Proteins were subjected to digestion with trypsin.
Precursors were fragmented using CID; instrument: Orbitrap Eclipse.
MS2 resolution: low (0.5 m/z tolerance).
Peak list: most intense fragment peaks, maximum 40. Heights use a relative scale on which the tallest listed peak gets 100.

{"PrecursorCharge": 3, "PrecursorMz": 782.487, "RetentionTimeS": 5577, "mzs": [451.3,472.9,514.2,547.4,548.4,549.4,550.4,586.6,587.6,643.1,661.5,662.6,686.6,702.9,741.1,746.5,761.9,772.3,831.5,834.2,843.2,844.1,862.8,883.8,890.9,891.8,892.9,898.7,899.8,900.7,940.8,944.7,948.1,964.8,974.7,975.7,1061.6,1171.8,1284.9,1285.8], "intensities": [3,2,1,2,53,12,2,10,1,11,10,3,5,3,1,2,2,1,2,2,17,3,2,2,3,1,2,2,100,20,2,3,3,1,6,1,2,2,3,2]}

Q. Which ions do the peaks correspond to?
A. {"899.8": "b14 2+", "548.4": "y2", "843.2": "b13 2+", "549.4": "y2 13C", "643.1": "b9 2+", "661.5": "y3", "586.6": "b8 2+", "974.7": "y6", "686.6": "b10 2+", "451.3": "y1", "948.1": "b15 2+", "944.7": "b6", "662.6": "y3 13C", "1284.9": "b9", "1171.8": "b8", "834.2": "b13-H2O 2+", "831.5": "b5", "1285.8": "b9 13C", "975.7": "y6 13C"}

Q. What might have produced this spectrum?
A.
1. [TMTpro]-AQTLLIQVISGQQLPK[TMTpro] [99%]

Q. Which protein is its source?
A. 1-phosphatidylinositol 4,5-bisphosphate phosphodiesterase delta-4 (PLCD4, Q9BRC7), residues 626 to 641.

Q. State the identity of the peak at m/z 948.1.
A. The peak at m/z 948.1 belongs to b15 2+, i.e. the first 15 residues (AQTLLIQVISGQQLP), charge 2+.